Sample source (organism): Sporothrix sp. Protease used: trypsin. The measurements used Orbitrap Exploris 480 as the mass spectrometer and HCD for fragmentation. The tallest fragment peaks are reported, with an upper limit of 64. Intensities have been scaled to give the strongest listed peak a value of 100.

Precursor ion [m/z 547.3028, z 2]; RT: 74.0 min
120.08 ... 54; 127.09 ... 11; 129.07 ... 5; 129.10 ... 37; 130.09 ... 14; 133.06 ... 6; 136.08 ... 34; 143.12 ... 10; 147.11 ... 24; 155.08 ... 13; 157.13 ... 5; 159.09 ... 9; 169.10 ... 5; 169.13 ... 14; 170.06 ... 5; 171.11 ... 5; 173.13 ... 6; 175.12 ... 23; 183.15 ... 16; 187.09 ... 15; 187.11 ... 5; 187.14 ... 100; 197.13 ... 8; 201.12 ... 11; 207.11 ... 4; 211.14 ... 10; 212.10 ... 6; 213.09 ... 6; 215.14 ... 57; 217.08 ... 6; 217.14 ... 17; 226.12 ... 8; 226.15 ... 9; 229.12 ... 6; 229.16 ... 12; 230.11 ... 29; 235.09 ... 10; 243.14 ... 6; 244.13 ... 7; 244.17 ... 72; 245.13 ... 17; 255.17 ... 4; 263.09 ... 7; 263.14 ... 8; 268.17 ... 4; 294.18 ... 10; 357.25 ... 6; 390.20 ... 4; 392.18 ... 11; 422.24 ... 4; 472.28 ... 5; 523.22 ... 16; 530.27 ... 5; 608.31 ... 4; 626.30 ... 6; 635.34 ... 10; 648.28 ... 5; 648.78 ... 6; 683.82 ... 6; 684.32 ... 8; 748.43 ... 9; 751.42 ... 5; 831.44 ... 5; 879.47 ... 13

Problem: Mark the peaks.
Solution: 129.10 = y(1)-H2O; 130.09 = y(1)-NH3; 136.08 = immonium Y; 147.11 = y(1); 187.14 = a(2); 197.13 = b(2)-H2O; 215.14 = b(2); 226.15 = y(2)-H2O; 244.17 = y(2); 357.25 = y(3); 392.18 = int. LYD; 472.28 = y(4); 523.22 = int. MLYD; 635.34 = y(5); 748.43 = y(6); 879.47 = y(7)

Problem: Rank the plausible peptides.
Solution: TLMLYDIPK (99%)